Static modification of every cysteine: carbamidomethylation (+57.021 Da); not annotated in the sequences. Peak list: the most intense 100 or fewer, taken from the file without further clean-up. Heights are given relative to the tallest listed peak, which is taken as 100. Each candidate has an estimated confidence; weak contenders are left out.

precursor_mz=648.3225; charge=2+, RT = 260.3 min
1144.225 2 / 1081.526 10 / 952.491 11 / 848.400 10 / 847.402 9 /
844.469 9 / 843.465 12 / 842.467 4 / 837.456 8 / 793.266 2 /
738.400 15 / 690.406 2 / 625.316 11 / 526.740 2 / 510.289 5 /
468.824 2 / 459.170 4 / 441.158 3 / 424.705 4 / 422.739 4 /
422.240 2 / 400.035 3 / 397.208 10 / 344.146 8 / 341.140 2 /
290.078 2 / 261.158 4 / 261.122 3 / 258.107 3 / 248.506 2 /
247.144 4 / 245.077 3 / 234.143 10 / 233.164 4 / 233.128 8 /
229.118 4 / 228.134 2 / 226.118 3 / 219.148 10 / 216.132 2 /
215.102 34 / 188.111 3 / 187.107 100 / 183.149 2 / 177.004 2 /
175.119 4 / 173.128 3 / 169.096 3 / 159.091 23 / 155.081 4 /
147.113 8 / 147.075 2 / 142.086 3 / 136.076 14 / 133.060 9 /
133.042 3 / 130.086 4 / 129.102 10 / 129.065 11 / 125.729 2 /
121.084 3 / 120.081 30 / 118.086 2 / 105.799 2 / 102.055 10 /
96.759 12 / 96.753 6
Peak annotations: y1 147.11, y2 234.14, y3 397.21, y4 510.29, y5 625.32, y6 738.40, y7 837.46, y8 952.49, y9 1081.53, b2 215.10, b3 344.15, b4 459.17, y1-H2O 129.10, y1-NH3 130.09, y2-H2O 216.13, b4-H2O 441.16, a2 187.11, internal VE 229.12, internal ED 245.08, imm(E) 102.06, imm(Y) 136.08, a2 isotope 188.11
Putative peptide: DVEDVIDLYSK (prob. 0.99)
Molecular formula: C57H90N12O22; Share of listed intensity explained: 54%; Bonds covered: 9 of 10; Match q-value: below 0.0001; From protein: Fructose-1,6-bisphosphatase isozyme 2 (TRIADDRAFT_37385, B3RSK4); Protein positions: 328-338; Residues the ladder does not order: D1-V2

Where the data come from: The sample was prepared from Trichoplax sp. H2. Metaproteomics of whole Trichoplax H2 animals hosting two intracellular bacterial symbionts. Pooled samples of 10 or 30 individuals were analysed to characterise symbiont physiology. No experimental contrast between conditions is designed. Conditions of this sample: material: whole animals. Peptides were generated by digestion with trypsin. For these measurements the instrument was Q Exactive and fragmentation was done by HCD.